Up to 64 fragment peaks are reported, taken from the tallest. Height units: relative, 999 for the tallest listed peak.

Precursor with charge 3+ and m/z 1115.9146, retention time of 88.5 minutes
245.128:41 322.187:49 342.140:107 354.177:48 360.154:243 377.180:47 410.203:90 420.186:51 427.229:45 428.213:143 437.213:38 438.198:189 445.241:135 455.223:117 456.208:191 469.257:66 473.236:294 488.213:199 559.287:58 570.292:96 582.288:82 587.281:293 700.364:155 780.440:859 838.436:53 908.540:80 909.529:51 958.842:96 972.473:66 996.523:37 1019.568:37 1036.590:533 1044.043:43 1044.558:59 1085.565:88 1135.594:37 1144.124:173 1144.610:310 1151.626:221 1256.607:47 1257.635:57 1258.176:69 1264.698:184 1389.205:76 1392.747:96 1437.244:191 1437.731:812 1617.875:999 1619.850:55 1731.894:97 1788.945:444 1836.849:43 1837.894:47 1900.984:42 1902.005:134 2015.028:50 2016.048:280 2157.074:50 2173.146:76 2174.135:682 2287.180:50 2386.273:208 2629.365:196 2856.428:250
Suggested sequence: GTSNLPFDQVISANIGNPQQLDQKPITFFR
Confidence: 99%
Modifications: none
Explained intensity: 74%
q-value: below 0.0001
Measured neutral mass: 3344.722 Da
Residues whose order the peaks leave open: G1-N4, D8-Q9, P18-Q19, P25-T27, F29-R30
Peak annotations:
m/z 322.19: y2+
m/z 469.26: y3+
m/z 780.44: y6+
m/z 908.54: y7+
m/z 1036.59: y8+
m/z 1151.63: y9+
m/z 1264.70: y10+
m/z 1392.75: y11+
m/z 1617.88: y13+
m/z 1731.89: y14+
m/z 1788.95: y15+
m/z 1902.01: y16+
m/z 2016.05: y17+
m/z 1044.04: y18++
m/z 2174.14: y19+
m/z 2287.18: y20+
m/z 1144.12: y20++
m/z 2386.27: y21+
m/z 2629.37: y23+
m/z 1437.24: y25++
m/z 360.15: b4+
m/z 473.24: b5+
m/z 570.29: b6+
m/z 1019.57: y8-NH3+
m/z 2157.07: y19-NH3+
m/z 1135.59: y20-NH3++
m/z 2856.43: y25-NH3+
m/z 342.14: b4-H2O+
m/z 455.22: b5-H2O+
m/z 456.21: b5-NH3+
m/z 445.24: a5+
m/z 245.13: internal PF
m/z 354.18: internal PQQ
m/z 488.21: internal PFDQ
m/z 582.29: internal PQQLD
m/z 587.28: internal PFDQV
m/z 700.36: internal PFDQVI

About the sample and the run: Sample origin: Sordaria macrospora. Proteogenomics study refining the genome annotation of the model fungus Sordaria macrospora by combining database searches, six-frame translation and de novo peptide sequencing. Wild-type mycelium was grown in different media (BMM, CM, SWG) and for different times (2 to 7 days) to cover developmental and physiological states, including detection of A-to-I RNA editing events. Conditions of this sample: strain: R19027 (wild type); genotype: wild type; genome: PRJNA391581; material: mycelium; time: 7 days; medium: BMM liquid medium; method: trypsin digestion, pH 8. The proteins had been digested by trypsin.